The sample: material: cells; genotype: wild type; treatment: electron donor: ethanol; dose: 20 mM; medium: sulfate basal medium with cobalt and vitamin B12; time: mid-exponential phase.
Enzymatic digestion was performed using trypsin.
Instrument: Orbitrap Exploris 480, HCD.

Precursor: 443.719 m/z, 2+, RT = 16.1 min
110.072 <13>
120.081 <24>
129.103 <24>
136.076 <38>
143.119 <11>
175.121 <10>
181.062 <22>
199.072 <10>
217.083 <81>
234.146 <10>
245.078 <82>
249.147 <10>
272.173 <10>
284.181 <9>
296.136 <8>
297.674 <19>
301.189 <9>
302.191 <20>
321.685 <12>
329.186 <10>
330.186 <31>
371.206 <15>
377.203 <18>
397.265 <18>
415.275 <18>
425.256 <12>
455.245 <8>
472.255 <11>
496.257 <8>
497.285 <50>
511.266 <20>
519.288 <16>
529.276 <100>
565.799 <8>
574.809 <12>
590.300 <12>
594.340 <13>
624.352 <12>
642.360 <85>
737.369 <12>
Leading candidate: DEIGTHSK
Conf.: 99%
Next best: none
Mods: none
Share of listed intensity explained: 54%
Bond coverage: 5 of 7
Measured neutral mass: 885.423 Da
Marked peaks: 234.146 = y2, 371.206 = y3, 472.255 = y4, 529.276 = y5, 642.360 = y6, 321.685 = y6 2+, 245.078 = b2, 129.103 = y1-H2O, 511.266 = y5-H2O, 624.352 = y6-H2O, 377.203 = y7-H2O 2+, 217.083 = a2, 296.136 = int(GTH), 110.072 = Imm-H